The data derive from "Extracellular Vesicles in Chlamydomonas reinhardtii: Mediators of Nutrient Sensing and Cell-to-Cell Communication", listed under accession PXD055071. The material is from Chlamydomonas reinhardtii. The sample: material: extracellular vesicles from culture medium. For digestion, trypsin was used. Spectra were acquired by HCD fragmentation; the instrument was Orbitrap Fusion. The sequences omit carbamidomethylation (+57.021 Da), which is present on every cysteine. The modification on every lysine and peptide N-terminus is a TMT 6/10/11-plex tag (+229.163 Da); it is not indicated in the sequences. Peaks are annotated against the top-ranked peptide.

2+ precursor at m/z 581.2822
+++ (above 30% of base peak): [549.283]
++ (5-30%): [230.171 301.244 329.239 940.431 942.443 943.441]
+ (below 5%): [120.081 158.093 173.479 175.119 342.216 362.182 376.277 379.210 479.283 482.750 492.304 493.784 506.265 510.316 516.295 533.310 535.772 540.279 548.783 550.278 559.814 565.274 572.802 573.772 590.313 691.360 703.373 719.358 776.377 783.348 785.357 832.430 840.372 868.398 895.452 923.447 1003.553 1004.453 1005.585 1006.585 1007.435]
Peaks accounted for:
175.119 → y1
379.210 → y3
565.274 → y5
785.357 → y7
783.348 → b5
840.372 → b6
158.093 → y1-NH3
362.182 → y3-NH3
590.313 → b4-CH4SO
719.358 → b5-CH4SO
776.377 → b6-CH4SO
923.447 → b7-CH4SO
549.283 → precursor-CH4SO²⁺
120.081 → Imm-F
230.171 → whole tag
Suggested sequence: M(ox)GYGEGFR - strong, 90%
Chemical formula: C48[13C]4H77N12[15N]O15S | Monoisotopic mass: 1160.5487 Da | Mass error: +1.0 ppm | Backbone bonds with an ion: 5 of 7 | Protein: Uncharacterized protein (CHLRE_11g468300v5, A8JC30) | Residues: 178-185 | Observed mass: 1160.550 Da | Order not shown by the fragments: G2-Y3, G4-E5